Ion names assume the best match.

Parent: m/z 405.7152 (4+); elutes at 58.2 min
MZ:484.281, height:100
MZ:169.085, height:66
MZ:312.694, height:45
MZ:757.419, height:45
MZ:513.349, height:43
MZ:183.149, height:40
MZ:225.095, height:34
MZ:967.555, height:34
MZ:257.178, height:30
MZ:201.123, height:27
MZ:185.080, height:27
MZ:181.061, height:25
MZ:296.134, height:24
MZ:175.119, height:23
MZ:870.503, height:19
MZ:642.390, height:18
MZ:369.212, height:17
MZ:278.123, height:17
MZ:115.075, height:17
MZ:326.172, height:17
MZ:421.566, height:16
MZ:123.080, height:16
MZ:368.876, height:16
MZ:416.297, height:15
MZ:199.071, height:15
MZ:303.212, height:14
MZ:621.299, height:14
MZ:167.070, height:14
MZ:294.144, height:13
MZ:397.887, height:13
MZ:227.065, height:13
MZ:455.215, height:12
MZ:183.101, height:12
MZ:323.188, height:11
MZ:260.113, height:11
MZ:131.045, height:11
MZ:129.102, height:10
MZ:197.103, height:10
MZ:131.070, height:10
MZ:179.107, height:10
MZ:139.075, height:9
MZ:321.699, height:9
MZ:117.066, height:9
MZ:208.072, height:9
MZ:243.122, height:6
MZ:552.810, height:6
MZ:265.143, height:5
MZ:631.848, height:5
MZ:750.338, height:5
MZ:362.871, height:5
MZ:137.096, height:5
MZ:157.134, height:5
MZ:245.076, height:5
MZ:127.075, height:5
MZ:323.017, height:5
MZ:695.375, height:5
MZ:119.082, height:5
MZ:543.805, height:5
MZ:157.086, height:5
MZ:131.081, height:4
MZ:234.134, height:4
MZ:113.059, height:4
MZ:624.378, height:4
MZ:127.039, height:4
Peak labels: 175.119 (y1 +R), 303.212 (y2 +K), 416.297 (y3 +L), 513.349 (y4 +P), 257.178 (y4++), 642.390 (y5 +E), 321.699 (y5++), 757.419 (y6 +D), 870.503 (y7 +L), 967.555 (y8 +P), 484.281 (y8++), 323.188 (y8+++), 552.810 (y9++ +H), 368.876 (y9+++), 397.887 (y10+++ +S), 631.848 (y11++ +A), 421.566 (y11+++), 245.076 (b2 +ED), 750.338 (b7), 624.378 (y5-H2O), 312.694 (y5-H2O++), 543.805 (y9-H2O++), 227.065 (b2-H2O), 278.123 (internal-ASH-H2O), 296.134 (internal-ASH), 326.172 (internal-PLD), 455.215 (internal-PLDE), 369.212 (y9+++ iso1)
Possible peptides:
  EDLASHPLDEPLKR [secure]
Mods: none
Chemical formula: C70H114N20O24
Monoisotopic mass: 1618.8315 Da
Precursor error: +0.1 ppm
Explained intensity: 55%
Backbone bonds with an ion: 12 of 13
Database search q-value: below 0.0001
From protein: Uncharacterized protein (CHLRE_01g038850v5, A0A2K3E781)
Species: Chlamydomonas reinhardtii
Measured neutral mass: 1618.832 Da
Order not fixed by the main ion series: E1-D2

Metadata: Taxonomy: Chlamydomonas reinhardtii. Sample conditions: material: soluble secretome of mating gametes; extract: SDS-PAGE gel slice, tryptic digest. Proteins were digested with trypsin. Instrument of acquisition: Orbitrap Fusion.